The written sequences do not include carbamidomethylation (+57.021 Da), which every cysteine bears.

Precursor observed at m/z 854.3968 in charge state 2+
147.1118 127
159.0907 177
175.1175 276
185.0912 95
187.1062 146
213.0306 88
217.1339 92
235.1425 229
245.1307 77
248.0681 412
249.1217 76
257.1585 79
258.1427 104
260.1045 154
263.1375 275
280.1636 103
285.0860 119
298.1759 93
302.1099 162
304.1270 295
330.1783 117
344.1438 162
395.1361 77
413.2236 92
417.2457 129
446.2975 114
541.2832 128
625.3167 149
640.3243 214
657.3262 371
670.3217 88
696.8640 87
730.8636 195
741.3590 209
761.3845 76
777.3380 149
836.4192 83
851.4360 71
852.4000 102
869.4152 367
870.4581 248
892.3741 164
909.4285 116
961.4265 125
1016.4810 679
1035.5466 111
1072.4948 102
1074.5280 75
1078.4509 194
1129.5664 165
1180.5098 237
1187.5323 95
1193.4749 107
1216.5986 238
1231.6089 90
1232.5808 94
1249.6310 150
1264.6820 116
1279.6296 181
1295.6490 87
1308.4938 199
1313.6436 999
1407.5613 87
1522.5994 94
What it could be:
1. SCFPSLFQAEQTHR - 99%
Mods: only the fixed ones; Molecular formula: C74H110N22O23S; Precursor mass error: -2.6 ppm; Matched intensity: 43%; Bond coverage: 11 of 13; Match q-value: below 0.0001; Protein's organism: Homo sapiens; Observed mass: 1706.779 Da; Residues the ladder does not order: S1-C2, T12-H13
Peak assignments:
1313.6436 y11
1016.4810 y8
248.0681 b2
657.3262 y11^2
869.4152 y7
175.1175 y1
1216.5986 y10
741.3590 y6
730.8636 y12^2
1129.5664 y9
541.2832 y4
280.1636 internal PSL-18
185.0912 internal PS
298.1759 internal PSL
413.2236 y3
670.3217 y5
1295.6490 y11-18
395.1361 b3

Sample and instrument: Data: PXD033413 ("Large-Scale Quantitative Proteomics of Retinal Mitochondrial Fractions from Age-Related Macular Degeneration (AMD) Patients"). Biological source: Homo sapiens. Conditions of this sample: material: retinal pigment epithelium, organelle-enriched fraction; clinical group: early AMD (Minnesota Grading System stage 2). Peptides were generated by digestion with trypsin. The mass spectrometer used for acquisition was Orbitrap Fusion Lumos.